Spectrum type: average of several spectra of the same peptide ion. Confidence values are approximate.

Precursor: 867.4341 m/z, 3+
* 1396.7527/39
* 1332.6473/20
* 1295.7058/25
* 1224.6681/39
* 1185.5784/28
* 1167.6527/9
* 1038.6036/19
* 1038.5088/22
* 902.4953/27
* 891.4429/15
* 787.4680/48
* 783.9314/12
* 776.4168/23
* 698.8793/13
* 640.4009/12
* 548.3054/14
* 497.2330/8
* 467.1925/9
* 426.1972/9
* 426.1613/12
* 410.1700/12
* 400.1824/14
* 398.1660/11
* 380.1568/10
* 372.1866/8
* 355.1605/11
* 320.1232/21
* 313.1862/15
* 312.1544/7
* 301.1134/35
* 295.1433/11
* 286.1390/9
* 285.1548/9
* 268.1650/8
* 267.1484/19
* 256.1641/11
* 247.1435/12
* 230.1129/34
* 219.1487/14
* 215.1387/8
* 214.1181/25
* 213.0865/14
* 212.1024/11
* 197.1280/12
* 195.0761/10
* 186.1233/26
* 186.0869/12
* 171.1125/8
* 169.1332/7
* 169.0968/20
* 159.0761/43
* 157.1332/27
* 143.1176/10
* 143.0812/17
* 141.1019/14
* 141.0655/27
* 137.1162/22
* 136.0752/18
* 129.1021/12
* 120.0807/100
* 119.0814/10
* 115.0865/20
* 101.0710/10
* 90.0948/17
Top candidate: AAN[+0.9840]ANVVFFDGITAGEK[+0.9840]DFSALIAR[+0.9840]
Match probability: 0.35
Close rivals: AANAN[+0.9840]VVFFDGITAGEK[+0.9840]DFSALIAR[+0.9840] (confidence 0.25)
The fragments leave the site open.
Peak labels, taking the likeliest candidate: 115.0865 (a2) | 120.0807 (immonium F) | 143.0812 (b2) | 159.0761 (y1-NH3) | 230.1129 (a3) | 247.1435 (y2) | 285.1548 (internal ANV) | 286.1390 (internal DGI) | 301.1134 (internal N[+0.9840]AN) | 313.1862 (internal NVV) | 320.1232 (internal FDG) | 400.1824 (internal N[+0.9840]ANV) | 410.1700 (internal FFD) | 426.1613 (b5-NH3) | 467.1925 (internal FFDG)

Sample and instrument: The sample analysed here came from Escherichia coli. MS/MS fragmentation: HCD.